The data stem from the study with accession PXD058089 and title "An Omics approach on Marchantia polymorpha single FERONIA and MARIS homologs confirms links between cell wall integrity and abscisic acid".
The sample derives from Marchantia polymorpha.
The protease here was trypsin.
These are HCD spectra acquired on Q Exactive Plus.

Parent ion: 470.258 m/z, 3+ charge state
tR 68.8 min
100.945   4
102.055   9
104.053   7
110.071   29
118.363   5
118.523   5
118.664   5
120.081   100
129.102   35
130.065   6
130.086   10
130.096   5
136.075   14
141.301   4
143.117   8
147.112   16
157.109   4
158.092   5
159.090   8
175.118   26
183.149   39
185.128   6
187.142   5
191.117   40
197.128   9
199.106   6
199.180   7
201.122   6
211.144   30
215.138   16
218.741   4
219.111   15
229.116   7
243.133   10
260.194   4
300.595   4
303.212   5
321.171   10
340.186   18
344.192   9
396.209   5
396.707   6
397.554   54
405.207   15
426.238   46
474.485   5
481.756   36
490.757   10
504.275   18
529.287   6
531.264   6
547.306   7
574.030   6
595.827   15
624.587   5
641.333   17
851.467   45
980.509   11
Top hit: FAPLEPIHVTER, probability 0.99
Modifications: none; Molecular formula: C65H101N17O18; Calculated monoisotopic mass: 1407.7510 Da; Explained intensity: 73%; Bond coverage: 8 of 11; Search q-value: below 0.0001; Protein match: AAA+ ATPase domain-containing protein (AXG93_868s1080, A0A176VLT5); Position in protein: 204-215; Measured neutral mass: 1407.752 Da; Stretches of unproven order: F1-A2, P6-I7, T10-E11
Annotation: 175.118 = y1 | 405.207 = y3 | 504.275 = y4 | 641.333 = y5 | 321.171 = y5^2 | 851.467 = y7 | 426.238 = y7^2 | 980.509 = y8 | 490.757 = y8^2 | 547.306 = y9^2 | 595.827 = y10^2 | 397.554 = y10^3 | 219.111 = b2 | 157.109 = y1-18 | 158.092 = y1-17 | 481.756 = y8-18^2 | 191.117 = a2 | 183.149 = internal-PL-28 | 201.122 = internal-VT | 211.144 = internal-PL | 215.138 = internal-LE-28 | 243.133 = internal-LE | 340.186 = internal-PLE | 102.055 = E immonium | 110.071 = H immonium | 120.081 = F immonium